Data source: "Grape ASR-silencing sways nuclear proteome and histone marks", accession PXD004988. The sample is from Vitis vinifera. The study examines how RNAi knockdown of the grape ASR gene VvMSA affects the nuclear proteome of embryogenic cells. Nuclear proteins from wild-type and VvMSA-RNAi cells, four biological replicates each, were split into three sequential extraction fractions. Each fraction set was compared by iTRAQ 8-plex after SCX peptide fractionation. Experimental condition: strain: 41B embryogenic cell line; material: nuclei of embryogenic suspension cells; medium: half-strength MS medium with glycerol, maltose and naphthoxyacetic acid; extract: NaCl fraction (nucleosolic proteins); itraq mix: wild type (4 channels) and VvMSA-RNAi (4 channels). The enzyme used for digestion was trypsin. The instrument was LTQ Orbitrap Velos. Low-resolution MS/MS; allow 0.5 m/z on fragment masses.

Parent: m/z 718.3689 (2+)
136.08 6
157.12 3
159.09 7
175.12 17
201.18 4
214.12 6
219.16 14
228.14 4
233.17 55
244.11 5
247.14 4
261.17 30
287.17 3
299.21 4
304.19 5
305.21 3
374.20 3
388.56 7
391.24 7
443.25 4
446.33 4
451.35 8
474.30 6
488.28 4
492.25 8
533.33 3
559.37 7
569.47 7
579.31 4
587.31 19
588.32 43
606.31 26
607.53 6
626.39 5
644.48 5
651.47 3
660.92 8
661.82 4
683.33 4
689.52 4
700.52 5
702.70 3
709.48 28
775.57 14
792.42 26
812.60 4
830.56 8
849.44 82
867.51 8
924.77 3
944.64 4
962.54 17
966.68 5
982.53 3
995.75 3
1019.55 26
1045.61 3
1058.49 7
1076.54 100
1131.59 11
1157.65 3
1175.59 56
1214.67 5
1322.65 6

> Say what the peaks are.
175.12 y1+ | 304.19 y2+ | 391.24 y3+ | 492.25 y4+ | 606.31 y5+ | 792.42 y6+ | 849.44 y7+ | 962.54 y8+ | 1019.55 y9+ | 1076.54 y10+ | 1175.59 y11+ | 1322.65 y12+ | 261.17 b2+ | 587.31 b6+ | 644.48 b7+ | 830.56 b8+ | 1045.61 b10+ | 157.12 y1-H2O+ | 287.17 y2-NH3+ | 374.20 y3-NH3+ | 1058.49 y10-H2O+ | 1157.65 y11-H2O+ | 569.47 b6-H2O+ | 626.39 b7-H2O+ | 812.60 b8-H2O+ | 233.17 a2+ | 446.33 a5+ | 559.37 a6+ | 588.32 y11++ or y5-H2O+ | 709.48 parent-H2O++ | 159.09 imm. W

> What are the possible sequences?
IFVGGLGWNTSER (prob. 0.99)

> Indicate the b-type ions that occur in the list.
b2, b6, b7, b8 and b10.

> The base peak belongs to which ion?
The signal at m/z 1076.54 corresponds to y10+, namely the last 10 residues (GGLGWNTSER), charge 1+.

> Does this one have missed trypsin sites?
The peptide contains none.